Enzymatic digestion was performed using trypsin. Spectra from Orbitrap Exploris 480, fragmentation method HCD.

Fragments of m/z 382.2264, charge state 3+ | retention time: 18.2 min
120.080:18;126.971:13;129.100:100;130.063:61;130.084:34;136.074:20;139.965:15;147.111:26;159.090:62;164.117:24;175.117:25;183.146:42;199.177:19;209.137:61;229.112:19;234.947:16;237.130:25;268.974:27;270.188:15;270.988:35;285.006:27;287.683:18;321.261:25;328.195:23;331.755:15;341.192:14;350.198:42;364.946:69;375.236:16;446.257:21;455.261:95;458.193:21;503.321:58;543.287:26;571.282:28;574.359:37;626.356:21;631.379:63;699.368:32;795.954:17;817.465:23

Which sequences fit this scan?
KGAAWGASLRK
Assignment confidence: firm

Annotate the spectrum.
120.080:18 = ?;126.971:13 = ?;129.100:100 = y_1-H2O;130.063:61 = ?;130.084:34 = y_1-NH3;136.074:20 = ?;139.965:15 = ?;147.111:26 = y_1;159.090:62 = W immonium;164.117:24 = ?;175.117:25 = ?;183.146:42 = ?;199.177:19 = ?;209.137:61 = ?;229.112:19 = ?;234.947:16 = ?;237.130:25 = ?;268.974:27 = ?;270.188:15 = ?;270.988:35 = ?;285.006:27 = ?;287.683:18 = y_5++;321.261:25 = ?;328.195:23 = b_4;331.755:15 = ?;341.192:14 = ?;350.198:42 = ?;364.946:69 = ?;375.236:16 = ?;446.257:21 = ?;455.261:95 = ?;458.193:21 = ?;503.321:58 = y_4;543.287:26 = ?;571.282:28 = ?;574.359:37 = y_5;626.356:21 = ?;631.379:63 = y_6;699.368:32 = ?;795.954:17 = ?;817.465:23 = ?